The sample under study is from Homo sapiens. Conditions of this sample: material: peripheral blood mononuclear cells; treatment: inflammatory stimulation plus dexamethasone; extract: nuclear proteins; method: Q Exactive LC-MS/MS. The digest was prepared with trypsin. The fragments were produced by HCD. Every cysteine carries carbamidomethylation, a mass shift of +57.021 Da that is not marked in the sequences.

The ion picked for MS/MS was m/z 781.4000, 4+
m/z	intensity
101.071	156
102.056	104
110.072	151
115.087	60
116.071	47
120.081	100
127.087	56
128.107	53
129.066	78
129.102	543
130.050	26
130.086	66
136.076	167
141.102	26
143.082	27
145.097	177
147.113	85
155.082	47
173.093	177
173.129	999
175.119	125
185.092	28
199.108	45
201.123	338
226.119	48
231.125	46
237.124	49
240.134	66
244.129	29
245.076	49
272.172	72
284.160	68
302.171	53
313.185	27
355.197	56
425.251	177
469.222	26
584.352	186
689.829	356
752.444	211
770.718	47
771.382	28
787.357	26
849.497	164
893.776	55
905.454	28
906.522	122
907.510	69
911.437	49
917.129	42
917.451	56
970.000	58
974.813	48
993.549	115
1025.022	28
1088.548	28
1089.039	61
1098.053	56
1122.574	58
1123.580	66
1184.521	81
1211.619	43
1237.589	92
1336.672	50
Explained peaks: 175.119 y1+ +R, 272.172 y2+ +P, 584.352 y5+ +PSK, 752.444 y7+ +PA, 849.497 y8+ +P, 425.251 y8++, 906.522 y9+ +G, 993.549 y10+ +S, 905.454 y17++, 917.129 y26+++, 201.123 b2+ +TV, 302.171 b3+ +T, 1025.022 y19-NH3++, 1088.548 y20-H2O++, 1089.039 y20-NH3++, 284.160 b3-H2O+, 355.197 b4-H2O+, 173.129 a2+, 115.087 internal-AA-CO, 127.087 internal-GP-CO, 129.066 internal-AG, 143.082 internal-AA, 145.097 internal-TA-CO, 155.082 internal-GP, 173.093 internal-TA, 185.092 internal-PS, 226.119 internal-TAA-H2O, 244.129 internal-TAA, 245.076 internal-DE, 313.185 internal-PSK, 101.071 Q immonium, 102.056 E immonium
Suggested sequence: TVTAAGAENIQQKTDEKVDESGPPAPSKPR with an M+1 precursor
Confidence: 0.45
Runners-up: TVTAAGAENIQ(deam)QKTDEKVDESGPPAPSKPR, 0.20; TVTAAGAENIQQ(deam)KTDEKVDESGPPAPSKPR, 0.20; anything else, 0.15
Source protein: Sister chromatid cohesion protein PDS5 homolog A (PDS5A, Q29RF7) | Protein positions: 1240-1269 | Precursor neutral mass: 3121.571 Da (M+1 peak)